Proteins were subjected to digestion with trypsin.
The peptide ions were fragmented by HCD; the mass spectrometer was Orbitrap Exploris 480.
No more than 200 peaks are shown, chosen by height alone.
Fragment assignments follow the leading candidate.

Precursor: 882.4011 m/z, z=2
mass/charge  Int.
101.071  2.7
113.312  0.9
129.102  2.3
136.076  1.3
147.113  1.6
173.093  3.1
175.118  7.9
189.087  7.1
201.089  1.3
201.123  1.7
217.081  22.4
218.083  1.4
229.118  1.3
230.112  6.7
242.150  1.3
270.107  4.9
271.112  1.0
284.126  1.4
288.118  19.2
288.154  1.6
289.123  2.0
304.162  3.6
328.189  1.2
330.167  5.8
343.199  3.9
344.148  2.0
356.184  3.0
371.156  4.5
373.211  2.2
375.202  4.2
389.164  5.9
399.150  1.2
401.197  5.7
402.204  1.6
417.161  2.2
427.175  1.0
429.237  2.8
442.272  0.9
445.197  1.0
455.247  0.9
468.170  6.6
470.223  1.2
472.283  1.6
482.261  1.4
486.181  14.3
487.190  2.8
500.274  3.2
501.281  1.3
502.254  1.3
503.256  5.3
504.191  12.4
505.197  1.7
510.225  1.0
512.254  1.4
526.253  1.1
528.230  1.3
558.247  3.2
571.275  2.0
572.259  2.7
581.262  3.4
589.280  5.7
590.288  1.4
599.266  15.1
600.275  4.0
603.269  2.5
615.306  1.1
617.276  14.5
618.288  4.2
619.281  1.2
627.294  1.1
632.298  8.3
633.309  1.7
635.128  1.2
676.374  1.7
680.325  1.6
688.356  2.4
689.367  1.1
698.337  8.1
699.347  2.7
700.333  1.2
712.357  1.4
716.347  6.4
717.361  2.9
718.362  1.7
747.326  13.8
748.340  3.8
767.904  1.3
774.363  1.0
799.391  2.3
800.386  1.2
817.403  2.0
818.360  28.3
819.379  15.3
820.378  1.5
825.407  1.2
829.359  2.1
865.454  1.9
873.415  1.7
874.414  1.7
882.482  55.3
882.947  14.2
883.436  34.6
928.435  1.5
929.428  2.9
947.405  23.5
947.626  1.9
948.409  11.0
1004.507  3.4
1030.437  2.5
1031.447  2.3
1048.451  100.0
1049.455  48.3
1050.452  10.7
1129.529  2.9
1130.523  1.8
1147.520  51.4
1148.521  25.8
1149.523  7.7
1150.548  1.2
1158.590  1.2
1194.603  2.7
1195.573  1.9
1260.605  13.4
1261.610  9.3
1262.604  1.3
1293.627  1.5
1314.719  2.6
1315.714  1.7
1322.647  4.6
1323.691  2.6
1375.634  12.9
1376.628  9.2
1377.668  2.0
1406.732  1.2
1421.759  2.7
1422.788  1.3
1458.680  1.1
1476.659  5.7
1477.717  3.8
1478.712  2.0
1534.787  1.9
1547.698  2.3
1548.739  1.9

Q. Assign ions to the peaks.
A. 175.118 y1, 304.162 y2, 375.202 y3, 503.256 y4, 632.298 y5, 747.326 y6, 818.360 y7, 947.405 y8, 1048.451 y9, 1147.520 y10, 1260.605 y11, 1375.634 y12, 774.363 y14++, 217.081 b2, 288.118 b3, 389.164 b4, 504.191 b5, 617.276 b6, 716.347 b7, 1030.437 y9-H2O, 1458.680 y13-H2O, 270.107 b3-H2O, 371.156 b4-H2O, 486.181 b5-H2O, 599.266 b6-H2O, 698.337 b7-H2O, 189.087 a2, 589.280 a6, 173.093 internal AT, 201.123 internal VT, 229.118 internal DL, 330.167 internal TDL, 417.161 internal EATD, 101.071 imm. Q, 218.083 b2 M+1, 271.112 b3-H2O M+1, 289.123 b3 M+1, 505.197 b5 M+1, 590.288 a6 M+1, 600.275 b6-H2O M+1, 699.347 b7-H2O M+1, 948.409 y8 M+1, 1031.447 y9-H2O M+1, 1049.455 y9 M+1, 1050.452 y9 M+2, 1148.521 y10 M+1, 1149.523 y10 M+2, 1261.610 y11 M+1, 1262.604 y11 M+2, 1376.628 y12 M+1

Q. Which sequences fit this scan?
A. SEATDLVTEADEQAER (prob. 99%)

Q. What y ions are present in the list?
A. y1, y2, y3, y4, y5, y6, y7, y8, y9, y10, y11, y12 and y14.